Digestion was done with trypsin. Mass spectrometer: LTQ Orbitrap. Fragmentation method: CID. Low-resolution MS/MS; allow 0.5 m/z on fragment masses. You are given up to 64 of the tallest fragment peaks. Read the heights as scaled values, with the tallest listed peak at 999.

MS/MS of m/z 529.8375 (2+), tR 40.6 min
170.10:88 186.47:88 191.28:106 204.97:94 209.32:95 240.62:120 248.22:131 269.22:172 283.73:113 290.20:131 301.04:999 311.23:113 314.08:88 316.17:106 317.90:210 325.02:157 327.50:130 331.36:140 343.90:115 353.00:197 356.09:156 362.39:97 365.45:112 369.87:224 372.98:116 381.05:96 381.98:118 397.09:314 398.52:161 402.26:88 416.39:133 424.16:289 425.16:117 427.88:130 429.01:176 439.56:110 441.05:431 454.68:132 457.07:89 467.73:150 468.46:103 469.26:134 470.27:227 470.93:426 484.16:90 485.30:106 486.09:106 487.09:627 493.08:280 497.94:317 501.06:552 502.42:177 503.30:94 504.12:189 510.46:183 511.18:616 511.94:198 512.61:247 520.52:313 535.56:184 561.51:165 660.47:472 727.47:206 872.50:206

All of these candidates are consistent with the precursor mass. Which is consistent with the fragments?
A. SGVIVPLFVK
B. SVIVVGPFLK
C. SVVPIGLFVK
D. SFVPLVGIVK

B: SVIVVGPFLK.

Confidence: 95%
Identified fragments: b4-H2O 381.05; y4 504.12; precursor-H2O++ 520.52; y6 660.47; y8 872.50